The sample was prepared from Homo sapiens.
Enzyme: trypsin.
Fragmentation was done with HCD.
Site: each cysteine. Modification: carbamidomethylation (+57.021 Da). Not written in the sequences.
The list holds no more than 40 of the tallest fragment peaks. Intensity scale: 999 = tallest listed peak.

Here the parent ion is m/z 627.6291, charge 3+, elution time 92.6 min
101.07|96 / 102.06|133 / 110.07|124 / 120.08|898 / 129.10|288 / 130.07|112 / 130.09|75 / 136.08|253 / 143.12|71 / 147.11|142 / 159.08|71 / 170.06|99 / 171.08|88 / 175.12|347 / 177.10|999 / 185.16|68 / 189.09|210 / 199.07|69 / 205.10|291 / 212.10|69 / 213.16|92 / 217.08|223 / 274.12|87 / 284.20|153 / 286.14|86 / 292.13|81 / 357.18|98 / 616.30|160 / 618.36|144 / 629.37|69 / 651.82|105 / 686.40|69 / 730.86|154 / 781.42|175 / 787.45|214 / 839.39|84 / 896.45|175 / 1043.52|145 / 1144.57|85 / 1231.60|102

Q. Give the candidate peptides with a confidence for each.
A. GFSEGTASTFDYSLKDR, probability 99%

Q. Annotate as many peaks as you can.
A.
| m/z | ion |
|---|---|
| 102.06 | E immonium |
| 120.08 | F immonium |
| 136.08 | Y immonium |
| 159.08 | internal GT |
| 171.08 | internal ST-H2O |
| 175.12 | y1 |
| 177.10 | a2 |
| 189.09 | internal ST |
| 199.07 | internal SE-H2O |
| 205.10 | b2 |
| 217.08 | internal SE |
| 274.12 | b3-H2O |
| 292.13 | b3 |
| 616.30 | y10++ |
| 618.36 | y5 |
| 651.82 | y11++ |
| 730.86 | y13++ |
| 781.42 | y6 |
| 896.45 | y7 |
| 1043.52 | y8 |
| 1144.57 | y9 |
| 1231.60 | y10 |

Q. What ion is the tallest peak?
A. m/z: 177.10 | Ion: a2 | Description: the first 2 residues (GF), charge 1+, minus CO

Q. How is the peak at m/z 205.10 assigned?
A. The peak at m/z 205.10 is the ion b2, which here means the first 2 residues (GF), charge 1+.